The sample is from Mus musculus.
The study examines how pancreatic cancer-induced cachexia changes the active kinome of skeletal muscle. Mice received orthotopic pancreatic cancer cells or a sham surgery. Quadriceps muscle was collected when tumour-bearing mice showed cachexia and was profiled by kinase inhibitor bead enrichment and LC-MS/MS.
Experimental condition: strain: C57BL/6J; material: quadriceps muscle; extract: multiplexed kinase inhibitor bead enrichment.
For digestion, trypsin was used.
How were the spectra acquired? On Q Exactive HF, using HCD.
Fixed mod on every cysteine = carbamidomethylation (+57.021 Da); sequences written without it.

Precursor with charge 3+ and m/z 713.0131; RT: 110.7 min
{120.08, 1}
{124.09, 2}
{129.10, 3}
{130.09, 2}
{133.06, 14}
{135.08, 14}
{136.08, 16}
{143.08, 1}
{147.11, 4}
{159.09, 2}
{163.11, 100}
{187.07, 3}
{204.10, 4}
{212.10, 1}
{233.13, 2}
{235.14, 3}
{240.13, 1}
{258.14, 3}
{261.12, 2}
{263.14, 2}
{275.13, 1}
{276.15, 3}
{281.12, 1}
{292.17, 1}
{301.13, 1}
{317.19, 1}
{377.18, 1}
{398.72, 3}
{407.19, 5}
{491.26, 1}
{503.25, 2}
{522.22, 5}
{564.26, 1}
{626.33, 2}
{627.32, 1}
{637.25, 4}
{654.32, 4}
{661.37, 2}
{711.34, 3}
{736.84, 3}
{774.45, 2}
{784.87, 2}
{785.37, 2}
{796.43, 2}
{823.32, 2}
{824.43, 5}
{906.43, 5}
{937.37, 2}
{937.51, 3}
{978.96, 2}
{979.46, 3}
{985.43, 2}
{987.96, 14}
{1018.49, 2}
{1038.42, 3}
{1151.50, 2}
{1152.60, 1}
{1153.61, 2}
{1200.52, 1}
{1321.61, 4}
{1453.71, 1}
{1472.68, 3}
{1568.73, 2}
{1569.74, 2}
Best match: TETEKQHMNTIKQLELR with a calcium ion in place of two protons (+37.947 Da) (unlocalised)
Reliability: 0.40
Alternative assignments: anything else, probability 0.60
Fragment annotation:
{120.08, 1} [unassigned]
{124.09, 2} [unassigned]
{129.10, 3} [unassigned]
{130.09, 2} [unassigned]
{133.06, 14} [unassigned]
{135.08, 14} [unassigned]
{136.08, 16} [unassigned]
{143.08, 1} [unassigned]
{147.11, 4} [unassigned]
{159.09, 2} [unassigned]
{163.11, 100} [unassigned]
{187.07, 3} [unassigned]
{204.10, 4} [unassigned]
{212.10, 1} [unassigned]
{233.13, 2} [unassigned]
{235.14, 3} [unassigned]
{240.13, 1} [unassigned]
{258.14, 3} [unassigned]
{261.12, 2} [unassigned]
{263.14, 2} [unassigned]
{275.13, 1} [unassigned]
{276.15, 3} [unassigned]
{281.12, 1} [unassigned]
{292.17, 1} [unassigned]
{301.13, 1} [unassigned]
{317.19, 1} [unassigned]
{377.18, 1} [unassigned]
{398.72, 3} [unassigned]
{407.19, 5} [unassigned]
{491.26, 1} [unassigned]
{503.25, 2} [unassigned]
{522.22, 5} [unassigned]
{564.26, 1} [unassigned]
{626.33, 2} [unassigned]
{627.32, 1} [unassigned]
{637.25, 4} [unassigned]
{654.32, 4} [unassigned]
{661.37, 2} [unassigned]
{711.34, 3} [unassigned]
{736.84, 3} [unassigned]
{774.45, 2} [unassigned]
{784.87, 2} [unassigned]
{785.37, 2} [b13²⁺]
{796.43, 2} [unassigned]
{823.32, 2} [unassigned]
{824.43, 5} [y6]
{906.43, 5} [unassigned]
{937.37, 2} [unassigned]
{937.51, 3} [y7]
{978.96, 2} [unassigned]
{979.46, 3} [unassigned]
{985.43, 2} [b8]
{987.96, 14} [unassigned]
{1018.49, 2} [y16²⁺]
{1038.42, 3} [unassigned]
{1151.50, 2} [unassigned]
{1152.60, 1} [y9]
{1153.61, 2} [y9+i]
{1200.52, 1} [b10]
{1321.61, 4} [unassigned]
{1453.71, 1} [unassigned]
{1472.68, 3} [unassigned]
{1568.73, 2} [unassigned]
{1569.74, 2} [b13]